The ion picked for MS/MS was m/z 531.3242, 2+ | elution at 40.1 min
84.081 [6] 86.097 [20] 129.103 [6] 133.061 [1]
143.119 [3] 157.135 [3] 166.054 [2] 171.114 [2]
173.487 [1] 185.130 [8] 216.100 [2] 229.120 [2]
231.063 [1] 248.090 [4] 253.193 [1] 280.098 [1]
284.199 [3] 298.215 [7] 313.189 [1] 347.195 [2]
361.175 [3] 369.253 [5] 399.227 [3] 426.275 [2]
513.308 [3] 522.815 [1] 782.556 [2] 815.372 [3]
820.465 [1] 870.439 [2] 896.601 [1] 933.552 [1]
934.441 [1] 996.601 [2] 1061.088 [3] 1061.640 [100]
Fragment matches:
precursor	1061.64
immonium L/I	86.10
immonium K-NH3	84.08
y1	166.05
b7	782.56
y2-CH4SO	216.10
y2	280.10
y7	820.47
y8	933.55
b8	896.60
precursor-NH3^2+	522.82
Proposed peptide: KLIKSVINM[+15.9949] (high)
Chemical formula: C47H88N12O13S | Calculated mass: 1060.6315 Da | Precursor error: +2.3 ppm | Explained intensity: 66% | Cleavages seen: 4 of 8 | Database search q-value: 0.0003 | Protein match: Protein ECT2 (ECT2, Q9H8V3) | Species: Homo sapiens | Observed mass: 1060.634 Da | Order not shown by the fragments: I3-I7

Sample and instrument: The sample comes from Homo sapiens. Conditions of this sample: run type: fraction series; strain: SK-N-MC expressing HLA-A*02:01; material: cells; health: Ewing sarcoma; treatment: untreated; extract: HLA class I peptides (bb7.2 immunoprecipitation); fraction: 1. Protease treatment was omitted before the peptides were measured. Source instrument: Orbitrap Fusion.